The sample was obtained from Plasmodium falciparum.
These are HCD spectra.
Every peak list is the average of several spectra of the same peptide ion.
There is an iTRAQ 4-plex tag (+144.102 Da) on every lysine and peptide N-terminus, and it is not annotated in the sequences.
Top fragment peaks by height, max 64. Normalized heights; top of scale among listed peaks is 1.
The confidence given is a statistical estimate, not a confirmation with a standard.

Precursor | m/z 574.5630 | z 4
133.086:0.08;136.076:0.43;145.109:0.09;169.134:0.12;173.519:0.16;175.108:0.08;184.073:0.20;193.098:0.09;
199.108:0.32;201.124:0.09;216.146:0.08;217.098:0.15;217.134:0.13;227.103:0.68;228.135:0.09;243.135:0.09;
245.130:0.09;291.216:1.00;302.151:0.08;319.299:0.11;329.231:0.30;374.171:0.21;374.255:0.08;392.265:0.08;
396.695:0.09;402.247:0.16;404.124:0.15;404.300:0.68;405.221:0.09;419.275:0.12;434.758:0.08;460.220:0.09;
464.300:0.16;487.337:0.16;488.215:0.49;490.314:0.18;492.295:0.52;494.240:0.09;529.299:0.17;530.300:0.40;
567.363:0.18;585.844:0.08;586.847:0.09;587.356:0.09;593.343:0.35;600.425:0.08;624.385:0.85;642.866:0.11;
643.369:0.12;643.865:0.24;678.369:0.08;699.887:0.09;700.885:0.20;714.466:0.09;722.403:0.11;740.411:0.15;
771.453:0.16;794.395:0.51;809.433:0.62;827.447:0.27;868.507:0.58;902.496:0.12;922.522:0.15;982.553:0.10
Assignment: ALYTFSLPEFNPFGYLK [99%]
Elemental formula: C108[13C]6H163N21[15N]2O27 | Order not shown by the fragments: L7-F10
Matched peaks: 291.216 = y1 | 404.300 = y2 | 567.363 = y3 | 624.385 = y4 | 771.453 = y5 | 868.507 = y6 | 434.758 = y6++ | 982.553 = y7 | 216.146 = b1 | 329.231 = b2 | 492.295 = b3 | 593.343 = b4 | 740.411 = b5 | 827.447 = b6 | 722.403 = b5-H2O | 809.433 = b6-H2O | 922.522 = b7-H2O | 464.300 = a3 | 199.108 = PE-CO internal | 201.124 = SL internal | 217.134 = PF-CO internal | 227.103 = PE internal | 245.130 = PF internal | 302.151 = PFG internal | 374.171 = PEF internal | 488.215 = PEFN internal | 136.076 = Y immonium | 145.109 = tag ion